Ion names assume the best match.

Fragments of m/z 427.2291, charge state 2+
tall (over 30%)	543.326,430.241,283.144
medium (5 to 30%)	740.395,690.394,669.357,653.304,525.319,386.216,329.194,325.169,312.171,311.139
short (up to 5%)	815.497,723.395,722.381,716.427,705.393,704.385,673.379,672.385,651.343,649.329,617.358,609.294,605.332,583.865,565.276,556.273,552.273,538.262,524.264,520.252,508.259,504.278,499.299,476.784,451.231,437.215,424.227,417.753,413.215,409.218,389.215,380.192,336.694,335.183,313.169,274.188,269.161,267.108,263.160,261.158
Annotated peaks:
- internal FL, 261.158
- y5-H2O^2, 263.160
- a2, 283.144
- b2, 311.139
- y3-NH3, 312.171
- y3, 329.194
- y6-H2O^2, 336.694
- y4-NH3, 413.215
- b3, 424.227
- y4, 430.241
- y5-H2O, 525.319
- y5, 543.326
- y6-H2O, 672.385
- y6, 690.394
Interpretation: YFLTPGR - highly likely, 85%
Theoretical neutral mass: 852.4494 Da
Share of listed intensity explained: 73%
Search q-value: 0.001
From protein: Calcineurin-like phosphoesterase domain-containing protein (MXAN_4186, Q1D4R2)
Observed mass: 852.444 Da
Another precursor seems to contribute: AGEAHVVLSLER/3 at m/z 427.57, with y4 504.278, b6 565.276, y5 617.358, y6 716.427, y7 815.497

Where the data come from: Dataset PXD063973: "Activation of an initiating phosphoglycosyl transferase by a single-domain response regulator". The sample comes from Myxococcus xanthus DK 1622. Protease used: trypsin. The peptide ions were fragmented by HCD; the mass spectrometer was Orbitrap Exploris 480.